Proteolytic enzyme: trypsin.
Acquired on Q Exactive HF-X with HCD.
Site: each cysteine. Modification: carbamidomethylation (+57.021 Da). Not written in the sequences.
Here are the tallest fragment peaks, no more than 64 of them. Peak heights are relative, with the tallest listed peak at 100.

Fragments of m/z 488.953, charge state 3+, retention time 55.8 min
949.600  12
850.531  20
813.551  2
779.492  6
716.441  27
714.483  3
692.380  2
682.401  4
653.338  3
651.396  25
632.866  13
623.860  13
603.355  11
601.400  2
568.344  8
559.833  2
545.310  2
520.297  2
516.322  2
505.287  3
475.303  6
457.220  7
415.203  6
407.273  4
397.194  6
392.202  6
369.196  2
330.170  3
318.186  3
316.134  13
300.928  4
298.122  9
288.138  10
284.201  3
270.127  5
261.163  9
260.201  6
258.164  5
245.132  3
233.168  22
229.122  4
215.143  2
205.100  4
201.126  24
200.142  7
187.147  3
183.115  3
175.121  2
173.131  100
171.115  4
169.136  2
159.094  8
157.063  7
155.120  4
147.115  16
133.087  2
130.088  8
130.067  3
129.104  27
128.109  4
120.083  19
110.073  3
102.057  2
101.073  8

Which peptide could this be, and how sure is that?
TVEWVAKPFFLK
Assignment confidence: 99%

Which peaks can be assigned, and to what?
a2 173.131, y1-H2O 129.104, y5 651.396, b2 201.126, internal FL-CO 233.168, y7 850.531, imm(F) 120.083, y1 147.115, y10-H2O^2+ 623.860, internal EW 316.134, y10^2+ 632.866, y8 949.600, internal EW-CO 288.138, internal EW-H2O 298.122, internal FL 261.163, y9^2+ 568.344, y1-NH3 130.088, imm(W) 159.094, internal AK 200.142, y2 260.201, internal VEW 415.203, y6 779.492, y8^2+ 475.303, internal VEW-H2O 397.194, internal PFF 392.202, internal VE 229.122, y11^2+ 682.401, y3 407.273, internal VA 171.115, internal PFFL 505.287, b2-H2O 183.115, internal PF 245.132, b3 330.170, imm(E) 102.057, internal KPFF 520.297, y9-NH3^2+ 559.833

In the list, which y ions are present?
y1, y2, y3, y5, y6, y7, y8, y9, y10 and y11.

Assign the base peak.
It is a2 at m/z 173.131: the first 2 residues (TV), charge 1+, minus CO.